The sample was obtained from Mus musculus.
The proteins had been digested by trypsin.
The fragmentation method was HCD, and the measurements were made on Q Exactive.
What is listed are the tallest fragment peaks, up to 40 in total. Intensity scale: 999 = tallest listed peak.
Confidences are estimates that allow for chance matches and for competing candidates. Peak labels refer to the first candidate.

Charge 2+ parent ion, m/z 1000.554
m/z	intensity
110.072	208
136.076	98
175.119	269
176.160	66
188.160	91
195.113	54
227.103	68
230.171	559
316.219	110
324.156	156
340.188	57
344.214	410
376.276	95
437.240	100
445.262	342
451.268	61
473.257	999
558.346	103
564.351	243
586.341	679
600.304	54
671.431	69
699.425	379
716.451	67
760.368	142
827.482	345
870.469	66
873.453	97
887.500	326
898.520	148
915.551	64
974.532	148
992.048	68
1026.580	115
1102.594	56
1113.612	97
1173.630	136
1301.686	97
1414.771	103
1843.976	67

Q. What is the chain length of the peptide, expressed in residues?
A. Number of residues: 15.

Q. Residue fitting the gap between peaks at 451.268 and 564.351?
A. The match is leucine or isoleucine (L/I): gap 113.083, residue mass 113.084.

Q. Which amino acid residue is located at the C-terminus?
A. Arginine, i.e. R.

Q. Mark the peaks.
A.
m/z 136.076: Imm-Y
m/z 175.119: y1
m/z 195.113: int PP
m/z 227.103: int PE
m/z 230.171: tag ion
m/z 316.219: a1
m/z 324.156: int PPE
m/z 340.188: int PEL
m/z 344.214: b1
m/z 437.240: int PPEL
m/z 445.262: a2
m/z 451.268: y3
m/z 473.257: b2
m/z 558.346: a3
m/z 564.351: y4
m/z 586.341: b3
m/z 600.304: int PPELY
m/z 671.431: a4
m/z 699.425: b4
m/z 827.482: b5
m/z 870.469: y7-NH3
m/z 887.500: y7
m/z 898.520: b6
m/z 974.532: y8
m/z 992.048: precursor-NH3^2
m/z 1026.580: b7
m/z 1102.594: y9
m/z 1113.612: b8
m/z 1173.630: y10
m/z 1301.686: y11
m/z 1414.771: y12

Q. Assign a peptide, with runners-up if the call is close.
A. [TMT6plex]-NELLQAQSPPELYLR
Conf.: 99%